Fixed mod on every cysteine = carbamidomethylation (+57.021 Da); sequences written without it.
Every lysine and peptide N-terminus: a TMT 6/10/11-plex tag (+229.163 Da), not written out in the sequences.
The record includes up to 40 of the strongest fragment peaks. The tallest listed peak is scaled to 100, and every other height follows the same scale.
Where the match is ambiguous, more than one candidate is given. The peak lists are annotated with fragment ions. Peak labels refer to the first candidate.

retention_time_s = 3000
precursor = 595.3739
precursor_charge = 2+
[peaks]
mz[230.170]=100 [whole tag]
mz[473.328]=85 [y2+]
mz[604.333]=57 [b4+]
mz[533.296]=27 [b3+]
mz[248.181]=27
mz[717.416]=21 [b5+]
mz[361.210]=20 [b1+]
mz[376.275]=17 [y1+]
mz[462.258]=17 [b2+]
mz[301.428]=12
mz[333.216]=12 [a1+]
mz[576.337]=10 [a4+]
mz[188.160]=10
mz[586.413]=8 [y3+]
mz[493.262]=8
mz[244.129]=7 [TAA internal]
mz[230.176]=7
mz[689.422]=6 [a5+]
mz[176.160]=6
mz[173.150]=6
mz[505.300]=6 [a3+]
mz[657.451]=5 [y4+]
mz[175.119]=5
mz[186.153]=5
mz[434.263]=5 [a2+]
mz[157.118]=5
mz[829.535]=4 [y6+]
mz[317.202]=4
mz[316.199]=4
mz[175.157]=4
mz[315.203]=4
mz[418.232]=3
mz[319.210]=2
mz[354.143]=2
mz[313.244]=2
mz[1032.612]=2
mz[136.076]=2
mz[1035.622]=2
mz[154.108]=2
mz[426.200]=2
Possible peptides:
1. MTAALPK (confident)
Intensity explained: 76% | Backbone bonds with an ion: 6 of 6 | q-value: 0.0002

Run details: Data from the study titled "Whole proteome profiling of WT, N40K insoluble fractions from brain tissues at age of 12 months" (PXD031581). Source organism: Mus musculus. Recorded for this sample: run type: fraction series; material: hippocampus; time: 12 months of age; extract: RIPA-insoluble fraction (8 M urea, 2% SDS); tmt mix: wild type and N40K transgenic; fraction: 25. The protease here was trypsin. The measurements used Q Exactive HF as the mass spectrometer and HCD for fragmentation.